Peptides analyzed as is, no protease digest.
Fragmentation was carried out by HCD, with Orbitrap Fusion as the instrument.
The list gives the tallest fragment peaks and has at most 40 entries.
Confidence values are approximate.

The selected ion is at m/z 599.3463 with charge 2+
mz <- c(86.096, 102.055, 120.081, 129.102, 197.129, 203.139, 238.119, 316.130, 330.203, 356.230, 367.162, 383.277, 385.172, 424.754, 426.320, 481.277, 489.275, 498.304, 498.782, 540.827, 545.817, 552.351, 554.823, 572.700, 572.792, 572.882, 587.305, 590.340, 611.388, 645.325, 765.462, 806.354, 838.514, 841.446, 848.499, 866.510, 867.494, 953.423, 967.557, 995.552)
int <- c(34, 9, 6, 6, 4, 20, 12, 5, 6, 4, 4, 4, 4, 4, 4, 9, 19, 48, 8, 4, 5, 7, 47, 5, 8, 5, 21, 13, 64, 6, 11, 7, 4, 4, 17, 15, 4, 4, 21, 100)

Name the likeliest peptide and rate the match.
RLIDLPGTELA
Probability correct: 0.99

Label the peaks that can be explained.
Imm-L/I = 86.096, Imm-E = 102.055, y(2) = 203.139, b(3) = 383.277, int PGTE = 385.172, b(8)-18(2+) = 424.754, b(4)-17 = 481.277, b(9)-18(2+) = 489.275, b(4) = 498.304, b(10)-18(2+) = 545.817, b(10)(2+) = 554.823, y(6) = 587.305, prec-18(2+) = 590.340, b(5) = 611.388, b(7) = 765.462, a(8) = 838.514, b(8)-18 = 848.499, b(8) = 866.510, a(9) = 967.557, b(9) = 995.552

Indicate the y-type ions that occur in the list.
y2 and y6.

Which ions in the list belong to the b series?
b3, b4, b5, b7, b8, b9 and b10.